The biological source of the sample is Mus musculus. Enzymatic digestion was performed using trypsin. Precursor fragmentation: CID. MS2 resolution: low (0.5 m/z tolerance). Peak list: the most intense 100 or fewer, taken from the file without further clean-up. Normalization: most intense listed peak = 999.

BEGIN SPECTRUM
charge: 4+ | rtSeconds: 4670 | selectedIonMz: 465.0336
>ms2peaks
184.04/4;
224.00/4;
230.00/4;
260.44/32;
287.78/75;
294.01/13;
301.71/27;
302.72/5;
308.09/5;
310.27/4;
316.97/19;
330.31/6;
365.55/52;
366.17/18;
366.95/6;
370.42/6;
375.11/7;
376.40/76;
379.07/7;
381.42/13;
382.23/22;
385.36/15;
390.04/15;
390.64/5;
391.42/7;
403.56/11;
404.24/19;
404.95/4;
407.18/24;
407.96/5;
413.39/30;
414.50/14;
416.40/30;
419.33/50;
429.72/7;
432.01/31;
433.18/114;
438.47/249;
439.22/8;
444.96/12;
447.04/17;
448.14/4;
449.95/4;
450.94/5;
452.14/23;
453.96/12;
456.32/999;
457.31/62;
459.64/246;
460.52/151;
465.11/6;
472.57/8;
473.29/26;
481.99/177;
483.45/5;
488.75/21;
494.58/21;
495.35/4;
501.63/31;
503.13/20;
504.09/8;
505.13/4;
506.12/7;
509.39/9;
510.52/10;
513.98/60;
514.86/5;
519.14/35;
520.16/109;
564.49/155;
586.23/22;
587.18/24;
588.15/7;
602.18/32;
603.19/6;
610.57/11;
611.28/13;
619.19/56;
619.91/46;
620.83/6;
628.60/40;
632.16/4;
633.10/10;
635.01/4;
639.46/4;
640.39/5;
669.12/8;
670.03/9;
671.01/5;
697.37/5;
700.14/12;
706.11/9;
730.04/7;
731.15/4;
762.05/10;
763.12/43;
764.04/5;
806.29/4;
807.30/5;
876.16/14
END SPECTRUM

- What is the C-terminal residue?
  K, lysine.

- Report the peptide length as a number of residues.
  It contains 12 residues.

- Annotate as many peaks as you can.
  376.40 y1
503.13 b2
504.09 b2 isotope
513.98 y7++
564.49 y8++
628.60 y9++

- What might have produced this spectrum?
  (tmt)-SWVQTLRPVNAK(tmt), 99%